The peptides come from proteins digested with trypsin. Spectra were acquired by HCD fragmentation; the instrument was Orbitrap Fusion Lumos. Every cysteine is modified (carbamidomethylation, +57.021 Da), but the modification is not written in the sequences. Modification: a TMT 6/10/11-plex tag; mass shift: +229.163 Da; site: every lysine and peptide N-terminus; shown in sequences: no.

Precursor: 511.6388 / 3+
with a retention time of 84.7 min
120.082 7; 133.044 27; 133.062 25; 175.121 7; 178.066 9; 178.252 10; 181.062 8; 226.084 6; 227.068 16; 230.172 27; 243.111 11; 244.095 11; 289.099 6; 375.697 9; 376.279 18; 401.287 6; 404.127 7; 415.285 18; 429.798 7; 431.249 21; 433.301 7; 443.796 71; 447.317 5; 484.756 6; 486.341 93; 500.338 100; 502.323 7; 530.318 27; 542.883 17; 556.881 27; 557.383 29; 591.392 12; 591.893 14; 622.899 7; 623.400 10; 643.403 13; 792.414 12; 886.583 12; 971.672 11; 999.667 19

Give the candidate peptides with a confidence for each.
KLEGLICQN
ID confidence: 99%

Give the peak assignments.
imm C(cam) = 133.044 | y1 = 133.062 | cleaved tag = 230.172 | y2-H2O = 243.111 | y2-NH3 = 244.095 | y3-NH3 = 404.127 | b3 2+ = 415.285 | b4 2+ = 443.796 | b5 2+ = 500.338 | b6 2+ = 556.881 | b6 2+ 13C = 557.383 | b4 = 886.583 | a5 = 971.672 | b5 = 999.667

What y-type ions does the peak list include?
y1.

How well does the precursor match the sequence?
theoretical_mz=511.6339; error=+9.6 ppm.